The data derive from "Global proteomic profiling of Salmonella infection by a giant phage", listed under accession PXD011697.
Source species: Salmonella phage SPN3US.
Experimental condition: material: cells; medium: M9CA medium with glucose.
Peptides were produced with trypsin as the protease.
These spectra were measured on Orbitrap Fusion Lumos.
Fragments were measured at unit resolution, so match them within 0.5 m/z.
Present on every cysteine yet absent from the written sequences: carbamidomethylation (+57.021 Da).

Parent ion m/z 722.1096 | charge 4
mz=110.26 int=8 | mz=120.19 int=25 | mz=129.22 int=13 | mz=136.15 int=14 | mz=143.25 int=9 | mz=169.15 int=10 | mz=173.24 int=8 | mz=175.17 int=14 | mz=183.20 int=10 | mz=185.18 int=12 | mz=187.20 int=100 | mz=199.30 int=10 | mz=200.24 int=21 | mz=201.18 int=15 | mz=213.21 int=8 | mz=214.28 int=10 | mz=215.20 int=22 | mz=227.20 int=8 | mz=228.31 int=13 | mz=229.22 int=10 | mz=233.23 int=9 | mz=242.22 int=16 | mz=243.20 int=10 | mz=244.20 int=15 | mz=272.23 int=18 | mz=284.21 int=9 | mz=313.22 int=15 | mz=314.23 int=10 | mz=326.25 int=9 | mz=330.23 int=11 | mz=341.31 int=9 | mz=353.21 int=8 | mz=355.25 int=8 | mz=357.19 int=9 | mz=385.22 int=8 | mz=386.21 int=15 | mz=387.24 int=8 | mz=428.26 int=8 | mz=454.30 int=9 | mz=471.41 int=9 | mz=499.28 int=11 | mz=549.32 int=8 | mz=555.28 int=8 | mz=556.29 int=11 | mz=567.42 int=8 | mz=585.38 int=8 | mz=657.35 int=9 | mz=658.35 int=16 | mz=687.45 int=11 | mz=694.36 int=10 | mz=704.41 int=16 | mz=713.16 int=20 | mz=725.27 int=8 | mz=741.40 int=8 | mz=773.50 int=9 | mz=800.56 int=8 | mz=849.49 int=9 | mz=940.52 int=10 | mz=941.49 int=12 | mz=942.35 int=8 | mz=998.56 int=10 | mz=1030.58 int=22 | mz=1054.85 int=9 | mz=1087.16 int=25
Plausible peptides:
1. TIDGVNILSNELAHTYLNM[Oxidation]LTHEDR	99%
PTMs: oxidation on M19; Molecular formula: C123H197N35O43S; Theoretical neutral mass: 2884.4025 Da; Precursor error: +2.3 ppm; Explained intensity: 30%; Cleavages seen: 8 of 24; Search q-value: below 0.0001; Order taken from the database: T1-I2, G4-I7, S9-A13, H14-L20, H22-D24
Annotation:
- imm(H), 110.26
- imm(Y), 136.15
- y1, 175.17
- a2, 187.20
- b2, 215.20
- b3, 330.23
- y4, 556.29
- y5, 657.35
- y12^2, 773.50
- y17^2, 1030.58
- y18^2, 1087.16